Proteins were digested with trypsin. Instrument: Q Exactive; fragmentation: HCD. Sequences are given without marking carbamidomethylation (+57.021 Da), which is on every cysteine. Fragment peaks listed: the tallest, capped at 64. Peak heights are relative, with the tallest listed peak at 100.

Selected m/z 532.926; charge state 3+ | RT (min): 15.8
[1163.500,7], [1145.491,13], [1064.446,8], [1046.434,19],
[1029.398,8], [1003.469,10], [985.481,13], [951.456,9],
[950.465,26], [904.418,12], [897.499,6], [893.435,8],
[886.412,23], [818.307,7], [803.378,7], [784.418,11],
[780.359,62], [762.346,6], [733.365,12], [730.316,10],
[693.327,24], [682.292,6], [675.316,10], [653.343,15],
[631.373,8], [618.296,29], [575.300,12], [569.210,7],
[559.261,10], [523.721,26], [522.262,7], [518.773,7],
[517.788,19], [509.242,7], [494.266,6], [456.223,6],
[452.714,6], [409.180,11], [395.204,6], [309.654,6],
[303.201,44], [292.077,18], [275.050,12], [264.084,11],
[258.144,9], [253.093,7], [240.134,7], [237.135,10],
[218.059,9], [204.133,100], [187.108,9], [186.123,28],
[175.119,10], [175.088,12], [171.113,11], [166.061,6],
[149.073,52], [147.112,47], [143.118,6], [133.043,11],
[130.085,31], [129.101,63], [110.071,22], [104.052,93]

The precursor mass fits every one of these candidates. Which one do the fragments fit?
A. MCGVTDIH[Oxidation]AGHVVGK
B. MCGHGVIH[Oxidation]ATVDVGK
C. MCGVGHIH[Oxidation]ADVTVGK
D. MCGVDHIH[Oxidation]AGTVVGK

D fits best. The b and y ions that match come to 7 for A, 6 for B, 7 for C and 10 for D.

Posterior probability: 0.85
Annotated peaks:
104.05 → immonium M
110.07 → immonium H
129.10 → y(1)-H2O
130.09 → y(1)-NH3
133.04 → immonium C(cam)
147.11 → y(1)
186.12 → y(2)-H2O
187.11 → y(2)-NH3
204.13 → y(2)
218.06 → internal CG
240.13 → internal GTV-H2O
253.09 → internal DH
258.14 → internal GTV
264.08 → a(2)
292.08 → b(2)
303.20 → y(3)
395.20 → internal IH[Oxidation]AG
409.18 → internal GVDH
517.79 → y(10)^2
575.30 → y(11)^2
631.37 → y(7)
653.34 → y(13)^2
733.37 → y(14)^2
784.42 → y(8)